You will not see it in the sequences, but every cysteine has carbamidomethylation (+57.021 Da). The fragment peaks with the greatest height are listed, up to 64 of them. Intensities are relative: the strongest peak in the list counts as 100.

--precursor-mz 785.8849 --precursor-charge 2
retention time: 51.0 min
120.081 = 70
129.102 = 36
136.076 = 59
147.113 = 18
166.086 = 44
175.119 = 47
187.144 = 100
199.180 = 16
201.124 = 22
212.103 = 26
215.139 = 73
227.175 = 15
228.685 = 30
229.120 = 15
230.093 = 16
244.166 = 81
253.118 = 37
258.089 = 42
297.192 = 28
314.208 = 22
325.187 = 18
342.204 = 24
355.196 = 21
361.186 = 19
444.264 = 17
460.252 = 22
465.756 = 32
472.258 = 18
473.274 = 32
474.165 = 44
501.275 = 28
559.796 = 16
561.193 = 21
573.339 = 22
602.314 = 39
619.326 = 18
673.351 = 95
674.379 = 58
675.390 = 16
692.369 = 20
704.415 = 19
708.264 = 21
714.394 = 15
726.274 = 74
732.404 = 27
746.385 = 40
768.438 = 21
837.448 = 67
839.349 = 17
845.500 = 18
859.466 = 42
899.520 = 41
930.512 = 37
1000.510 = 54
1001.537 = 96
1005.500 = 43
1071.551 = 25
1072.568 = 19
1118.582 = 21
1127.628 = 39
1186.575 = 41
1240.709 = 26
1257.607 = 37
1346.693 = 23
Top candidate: GPGLFFILPCTDSF - 0.99
Mods: only the fixed ones
Elemental formula: C75H107N15O20S
Mass error: +1.0 ppm
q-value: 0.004
Stretches of unproven order: G1-G3, P9-D12
Fragment matches: imm(F) at 120.081; y1 at 166.086; b3 at 212.103; y2 at 253.118; a4 at 297.192; b4 at 325.187; a5 at 444.264; b5 at 472.258; b6 at 619.326; a7 at 704.415; y6-H2O at 708.264; b7-H2O at 714.394; y6 at 726.274; b7 at 732.404; y7 at 839.349; b8 at 845.500

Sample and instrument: Enzyme: trypsin. Peptides were fragmented with HCD and the spectra were recorded on Q Exactive HF.